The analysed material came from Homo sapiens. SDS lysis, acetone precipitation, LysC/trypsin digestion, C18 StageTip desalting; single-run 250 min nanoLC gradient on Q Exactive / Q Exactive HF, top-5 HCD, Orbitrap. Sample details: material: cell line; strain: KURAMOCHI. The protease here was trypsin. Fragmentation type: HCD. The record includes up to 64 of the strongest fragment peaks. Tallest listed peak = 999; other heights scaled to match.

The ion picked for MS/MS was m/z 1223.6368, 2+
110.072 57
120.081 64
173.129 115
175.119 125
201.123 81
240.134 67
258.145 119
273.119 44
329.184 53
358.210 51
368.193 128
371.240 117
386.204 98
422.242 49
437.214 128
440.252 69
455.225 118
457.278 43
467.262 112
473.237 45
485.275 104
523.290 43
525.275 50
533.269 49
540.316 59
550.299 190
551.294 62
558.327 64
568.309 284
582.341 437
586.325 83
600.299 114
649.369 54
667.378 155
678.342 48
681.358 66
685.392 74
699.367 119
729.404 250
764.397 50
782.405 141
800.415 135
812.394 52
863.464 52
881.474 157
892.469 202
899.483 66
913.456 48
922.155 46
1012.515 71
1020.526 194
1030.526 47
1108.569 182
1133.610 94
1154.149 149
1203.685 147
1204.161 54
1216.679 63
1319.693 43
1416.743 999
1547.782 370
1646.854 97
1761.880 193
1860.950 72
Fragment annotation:
y1 +R	175.12
y3 +PV	371.24
y5 +PN	582.34
y6 +F	729.40
y7 +Y	892.47
y8 +Q	1020.53
y9 +L	1133.61
y10 +W	1319.69
y11 +P	1416.74
y12 +M	1547.78
y13 +V	1646.85
y14 +D	1761.88
y15 +V	1860.95
b2 +TV	201.12
b3 +G	258.15
b4 +A	329.18
b5 +G	386.20
b6 +S	473.24
b7 +L	586.33
b8 +V	685.39
b9 +D	800.42
b10 +V	899.48
b11 +M	1030.53
b3-H2O	240.13
b5-H2O	368.19
b6-H2O	455.23
b7-H2O	568.31
b8-H2O	667.38
b9-H2O	782.41
b10-H2O	881.47
b11-H2O	1012.52
a2	173.13
a5	358.21
a7	558.33
GAGS internal	273.12
Imm-F	120.08
Possible peptides: {"TVGAGSLVDVMPWLQYFPNPVR": "99%"}
Modifications: none; Theoretical neutral mass: 2445.2515 Da; Precursor error: +3.1 ppm; Share of listed intensity explained: 71%; Taxon: Homo sapiens; Precursor neutral mass: 2445.259 Da